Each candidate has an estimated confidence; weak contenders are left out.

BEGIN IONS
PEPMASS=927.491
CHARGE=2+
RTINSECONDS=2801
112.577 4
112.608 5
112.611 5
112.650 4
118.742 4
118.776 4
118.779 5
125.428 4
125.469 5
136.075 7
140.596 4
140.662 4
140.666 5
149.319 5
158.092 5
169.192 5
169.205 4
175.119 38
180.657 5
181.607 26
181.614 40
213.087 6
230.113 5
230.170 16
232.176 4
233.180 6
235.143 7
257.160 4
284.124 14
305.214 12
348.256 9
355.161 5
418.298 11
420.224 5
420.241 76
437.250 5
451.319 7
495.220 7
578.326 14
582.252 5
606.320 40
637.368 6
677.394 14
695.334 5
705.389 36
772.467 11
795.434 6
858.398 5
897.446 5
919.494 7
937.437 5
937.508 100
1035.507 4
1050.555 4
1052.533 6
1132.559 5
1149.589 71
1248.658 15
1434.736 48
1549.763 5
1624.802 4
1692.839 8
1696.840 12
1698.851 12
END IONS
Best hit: [+304.2071]-DWVPDAAGTSLYVR (confident)
Modified residues: a TMTpro tag on the N-terminus
Molecular formula: C78[13C]7H129N19[15N]2O25
Calculated mass: 1852.9644 Da
Matched intensity: 66%
Cleavages seen: 9 of 13
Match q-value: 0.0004
From protein: Branched-chain-amino-acid aminotransferase, mitochondrial (BCAT2, O15382)
Protein positions: 157-170
Protein's organism: Homo sapiens
Order not shown by the fragments: G8-T9, S10-L11, Y12-V13
Assigned peaks:
| m/z | ion |
|---|---|
| 136.075 | imm Y |
| 158.092 | y1-NH3 |
| 175.119 | y1 |
| 213.087 | internal-PD |
| 230.113 | internal-AGT |
| 257.160 | y2-NH3 |
| 284.124 | internal-PDA |
| 305.214 | cleaved tag |
| 355.161 | internal-PDAA |
| 420.224 | y3-NH3 |
| 420.241 | b1 |
| 437.250 | y3 |
| 578.326 | a2 |
| 606.320 | b2 |
| 637.368 | y5 |
| 677.394 | a3 |
| 705.389 | b3 |
| 795.434 | y7 |
| 919.494 | y9-H2O |
| 937.508 | y9 |
| 1035.507 | y10-NH3 |
| 1052.533 | y10 |
| 1132.559 | y11-NH3 |
| 1149.589 | y11 |
| 1248.658 | y12 |
| 1434.736 | y13 |

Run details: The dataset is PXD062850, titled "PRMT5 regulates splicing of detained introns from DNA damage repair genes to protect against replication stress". Material from Homo sapiens was analysed. Experimental condition: material: Merkel cell carcinoma cells. Enzyme: trypsin. Fragment spectra were generated by HCD and measured on Orbitrap Eclipse.